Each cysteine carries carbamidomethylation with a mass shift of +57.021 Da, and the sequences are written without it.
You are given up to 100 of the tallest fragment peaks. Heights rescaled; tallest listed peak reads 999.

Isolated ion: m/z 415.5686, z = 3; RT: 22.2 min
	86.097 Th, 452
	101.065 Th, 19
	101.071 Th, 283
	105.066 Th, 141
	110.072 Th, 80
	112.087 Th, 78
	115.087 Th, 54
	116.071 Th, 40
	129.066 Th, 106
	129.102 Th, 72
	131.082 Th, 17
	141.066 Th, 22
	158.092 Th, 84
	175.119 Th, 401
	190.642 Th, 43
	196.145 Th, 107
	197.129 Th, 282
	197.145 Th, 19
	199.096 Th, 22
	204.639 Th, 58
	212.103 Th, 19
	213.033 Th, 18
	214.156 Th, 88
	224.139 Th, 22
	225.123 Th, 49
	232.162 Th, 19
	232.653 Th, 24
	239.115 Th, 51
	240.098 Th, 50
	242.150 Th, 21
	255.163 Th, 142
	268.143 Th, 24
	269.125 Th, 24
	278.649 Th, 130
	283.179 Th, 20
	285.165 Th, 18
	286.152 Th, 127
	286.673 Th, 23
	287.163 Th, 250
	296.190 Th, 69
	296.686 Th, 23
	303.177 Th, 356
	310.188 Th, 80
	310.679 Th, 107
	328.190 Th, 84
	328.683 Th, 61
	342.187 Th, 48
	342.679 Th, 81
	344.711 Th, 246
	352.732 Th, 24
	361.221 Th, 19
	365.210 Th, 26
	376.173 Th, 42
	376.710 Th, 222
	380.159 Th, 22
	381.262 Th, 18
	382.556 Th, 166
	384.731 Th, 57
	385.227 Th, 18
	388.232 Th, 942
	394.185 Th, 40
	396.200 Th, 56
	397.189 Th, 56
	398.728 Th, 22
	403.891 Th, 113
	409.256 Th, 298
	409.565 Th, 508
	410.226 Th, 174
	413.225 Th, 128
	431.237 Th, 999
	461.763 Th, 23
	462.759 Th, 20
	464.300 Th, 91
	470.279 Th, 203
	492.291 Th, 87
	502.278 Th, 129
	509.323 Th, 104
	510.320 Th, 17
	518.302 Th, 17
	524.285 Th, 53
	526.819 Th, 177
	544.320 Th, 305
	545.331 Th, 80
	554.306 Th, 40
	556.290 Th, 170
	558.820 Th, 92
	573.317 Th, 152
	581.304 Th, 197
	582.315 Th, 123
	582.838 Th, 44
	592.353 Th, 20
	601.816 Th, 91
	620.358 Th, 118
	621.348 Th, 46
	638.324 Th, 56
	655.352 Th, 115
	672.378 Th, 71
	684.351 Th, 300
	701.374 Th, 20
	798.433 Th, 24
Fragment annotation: 86.097 -> L/I immonium; 101.071 -> a1; 112.087 -> R-NH3 immonium; 158.092 -> y1-NH3; 175.119 -> y1; 204.639 -> b3-H2O^2; 214.156 -> a2; 224.139 -> b2-H2O; 225.123 -> b2-NH3; 242.150 -> b2; 278.649 -> b4-NH3^2; 285.165 -> y2-H2O; 286.152 -> y2-NH3; 287.163 -> b4^2; 303.177 -> y2; 342.187 -> b5-H2O^2; 342.679 -> b5-NH3^2; 398.728 -> b6-H2O^2; 409.256 -> b3-NH3; 409.565 -> prec-H2O^3; 413.225 -> y3-H2O; 431.237 -> y3; 462.759 -> b7-H2O^2; 470.279 -> y7-CH4SO^2; 502.278 -> y7^2; 509.323 -> b4-CH4SO; 526.819 -> y8-CH4SO^2; 544.320 -> y4; 556.290 -> b4-NH3; 558.820 -> y8^2; 573.317 -> b4; 655.352 -> y5-NH3; 672.378 -> y5; 684.351 -> b5-NH3; 701.374 -> b5
Leading candidate: QLR[Dimethyl]M[Oxidation]QLQQR - probable
PTMs: dimethylation on R3 and oxidation on M4
Chemical formula: C51H93N19O15S
Monoisotopic mass: 1243.6819 Da
Mass error: +1.6 ppm
Bonds covered: 7 of 8
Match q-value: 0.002
Taxon: Homo sapiens
Stretches of unproven order: R3-M4

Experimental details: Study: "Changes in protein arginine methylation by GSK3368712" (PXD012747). The sample is from Homo sapiens. The peptides result from digestion with trypsin. Fragmentation = HCD.